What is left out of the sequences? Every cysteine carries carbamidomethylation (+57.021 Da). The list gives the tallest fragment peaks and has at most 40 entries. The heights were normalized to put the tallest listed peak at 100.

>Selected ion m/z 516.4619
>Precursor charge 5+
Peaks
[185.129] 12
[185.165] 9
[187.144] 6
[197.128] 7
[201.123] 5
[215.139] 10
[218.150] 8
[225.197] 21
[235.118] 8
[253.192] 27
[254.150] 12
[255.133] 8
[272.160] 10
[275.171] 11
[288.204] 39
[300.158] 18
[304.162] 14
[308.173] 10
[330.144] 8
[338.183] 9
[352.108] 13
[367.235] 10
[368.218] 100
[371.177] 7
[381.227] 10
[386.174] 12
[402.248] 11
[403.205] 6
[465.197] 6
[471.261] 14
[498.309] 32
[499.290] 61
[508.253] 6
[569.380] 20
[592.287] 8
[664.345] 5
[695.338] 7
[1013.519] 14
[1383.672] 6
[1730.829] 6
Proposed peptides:
1) ALGLHLDQFAETVHEAAAGHEPHK: 60%
Neutral mass: 2577.273 Da
Peaks accounted for:
| m/z | ion |
|---|---|
| 185.129 | b2 |
| 381.227 | y3 |
| 592.287 | y11(2+) |
| 1730.829 | y16 |
| 1383.672 | y13 |

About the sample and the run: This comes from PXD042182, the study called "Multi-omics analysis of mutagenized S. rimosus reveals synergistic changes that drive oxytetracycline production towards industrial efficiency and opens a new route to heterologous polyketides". Sampled organism(s): Streptomyces rimosus subsp. rimosus. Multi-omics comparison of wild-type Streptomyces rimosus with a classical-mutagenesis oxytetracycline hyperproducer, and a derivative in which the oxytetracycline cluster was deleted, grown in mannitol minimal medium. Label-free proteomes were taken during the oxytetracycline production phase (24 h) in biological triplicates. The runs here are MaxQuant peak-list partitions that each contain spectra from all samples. Sample details: material: cells. The peptides result from digestion with trypsin. Data acquired on Q Exactive HF. Charge deconvolution was applied to those fragments whose charge was readable.